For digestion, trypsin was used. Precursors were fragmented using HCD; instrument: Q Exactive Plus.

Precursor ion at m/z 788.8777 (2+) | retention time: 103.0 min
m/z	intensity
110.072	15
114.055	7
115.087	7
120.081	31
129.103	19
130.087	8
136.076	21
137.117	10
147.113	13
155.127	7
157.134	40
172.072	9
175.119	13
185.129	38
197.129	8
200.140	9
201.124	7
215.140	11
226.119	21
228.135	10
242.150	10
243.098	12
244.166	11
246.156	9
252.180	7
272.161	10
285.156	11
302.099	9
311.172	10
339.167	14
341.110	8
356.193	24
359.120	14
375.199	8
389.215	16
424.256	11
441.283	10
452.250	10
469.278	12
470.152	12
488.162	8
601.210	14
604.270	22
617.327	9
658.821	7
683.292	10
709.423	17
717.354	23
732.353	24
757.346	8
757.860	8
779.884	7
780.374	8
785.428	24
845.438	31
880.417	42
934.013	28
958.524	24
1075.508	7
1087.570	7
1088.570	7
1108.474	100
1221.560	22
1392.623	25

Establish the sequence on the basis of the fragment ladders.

Taking the precursor at m/z 788.8777 with its charge of 2+, we get a neutral mass of 1575.741 Da.

y series, read from the C-terminus, starting from water plus a proton (19.018):
y1 175.119: +156.101 = R
y2 246.156: +71.037 = A
y3 375.199: +129.043 = E
y5 604.270: +229.071 = a gap that may be D + N (this step gives no order)
y6 717.354: +113.084 = L/I
y7 880.417: +163.063 = Y
y8 1108.474: +228.057 = C(+125.05)
y9 1221.560: +113.086 = L/I
y11 1392.623: +171.063 = a gap that may be G + N (this step gives no order)
The whole peptide (MH+) lies 184.13 above the last y ion, matching a gap that may be A + L/I (this step gives no order)

Beginning at a proton (1.007), read the b ions from the N-terminus:
b2 185.129: +184.122 = a gap that may be A + L/I (this step gives no order)
b3 242.150: +57.021 = G
b4 356.193: +114.043 = N
b5 469.278: +113.085 = L/I

Putting the steps together: [184.122 Da]GNLC(+125.05)YL[229.071 Da]EAR. This is not a full sequence. L is written for L/I.

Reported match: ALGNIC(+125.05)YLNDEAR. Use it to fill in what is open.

184.122 Da is AL, whose residues add up to 184.121.
229.071 Da is ND, whose residues add up to 229.070.
Its calculated mass is 1575.735 Da, and the precursor gives 1575.741.

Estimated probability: 0.99
Peak labels: 136.076 imm Y, 157.134 a2, 172.072 int GN, 175.119 y1, 185.129 b2, 200.140 int NI-CO, 228.135 int NI, 242.150 b3, 246.156 y2, 285.156 int LGN, 339.167 b4-NH3, 341.110 int NDE-H2O, 356.193 b4, 359.120 int NDE, 375.199 y3, 441.283 a5, 452.250 b5-NH3, 469.278 b5, 604.270 y5, 717.354 y6, 880.417 y7, 1108.474 y8, 1221.560 y9, 1392.623 y11